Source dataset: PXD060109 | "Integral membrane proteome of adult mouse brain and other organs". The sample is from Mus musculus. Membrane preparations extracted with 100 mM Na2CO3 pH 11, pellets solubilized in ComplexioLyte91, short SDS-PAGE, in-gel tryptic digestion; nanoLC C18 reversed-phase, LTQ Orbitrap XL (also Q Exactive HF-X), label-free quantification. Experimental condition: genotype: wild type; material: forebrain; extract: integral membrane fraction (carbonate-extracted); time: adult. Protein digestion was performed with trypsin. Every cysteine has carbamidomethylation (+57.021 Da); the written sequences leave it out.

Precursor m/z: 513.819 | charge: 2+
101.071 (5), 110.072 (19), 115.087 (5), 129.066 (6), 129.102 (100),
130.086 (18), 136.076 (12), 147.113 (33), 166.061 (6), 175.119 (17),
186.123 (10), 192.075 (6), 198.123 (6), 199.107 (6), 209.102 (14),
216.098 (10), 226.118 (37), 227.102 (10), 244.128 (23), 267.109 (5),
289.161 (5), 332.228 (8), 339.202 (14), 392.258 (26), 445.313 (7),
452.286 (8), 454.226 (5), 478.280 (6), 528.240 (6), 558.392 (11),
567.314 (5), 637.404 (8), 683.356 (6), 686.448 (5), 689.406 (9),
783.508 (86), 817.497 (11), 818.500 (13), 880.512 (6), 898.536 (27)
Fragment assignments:
ion	m/z
imm Q	101.071
y1-H2O	129.102
y1-NH3	130.086
y1	147.113
int(GK)	186.123
b2-H2O	226.118
b2-NH3	227.102
b2	244.128
y3	332.228
b6-H2O 2+	339.202
y7 2+	392.258
y4	445.313
int(PQLL)	452.286
int(DPQL)	454.226
y5	558.392
int(PQLLGK)	637.404
y6	686.448
y7	783.508
y8	898.536
Ranking:
- KDPQLLGKK (high, 99%)
PTMs: none
Formula: C46H83N13O13
Theoretical neutral mass: 1025.6233 Da
Intensity explained: 71%
Bond coverage: 7 of 8
Taxon: Mus musculus
Measured neutral mass: 1025.623 Da